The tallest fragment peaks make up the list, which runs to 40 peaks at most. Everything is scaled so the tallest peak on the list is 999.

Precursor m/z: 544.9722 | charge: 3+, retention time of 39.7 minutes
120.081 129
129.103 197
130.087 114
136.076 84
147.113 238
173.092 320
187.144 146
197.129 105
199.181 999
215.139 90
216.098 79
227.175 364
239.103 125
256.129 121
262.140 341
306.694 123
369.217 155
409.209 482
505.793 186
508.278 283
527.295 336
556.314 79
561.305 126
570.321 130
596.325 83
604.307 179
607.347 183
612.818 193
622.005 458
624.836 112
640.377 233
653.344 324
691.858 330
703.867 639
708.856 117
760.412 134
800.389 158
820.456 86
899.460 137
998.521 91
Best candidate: ILTGGADK(+57.02)NVVVFDK (0.40) or ILTGGAD(+57.02)KNVVVFDK (0.30)
Precursor neutral mass: 1631.895 Da
Ions assigned (top candidate):
120.081 129 imm(F)
129.103 197 y1-H2O
130.087 114 y1-NH3
136.076 84 ?
147.113 238 y1
173.092 320 ?
187.144 146 internal-LT-CO
197.129 105 internal-LT-H2O
199.181 999 a2
215.139 90 internal-LT
216.098 79 internal-TGG
227.175 364 b2
239.103 125 ?
256.129 121 ?
262.140 341 y2
306.694 123 ?
369.217 155 ?
409.209 482 y3
505.793 186 ?
508.278 283 y4
527.295 336 ?
556.314 79 ?
561.305 126 ?
570.321 130 ?
596.325 83 y10++
604.307 179 ?
607.347 183 y5
612.818 193 ?
622.005 458 ?
624.836 112 y11++
640.377 233 ?
653.344 324 y12++
691.858 330 ?
703.867 639 y13++
708.856 117 ?
760.412 134 y14++
800.389 158 ?
820.456 86 y7
899.460 137 ?
998.521 91 ?

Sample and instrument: This sample is of Homo sapiens origin. The proteins had been digested by trypsin. Note that the data were acquired on Q Exactive with HCD fragmentation.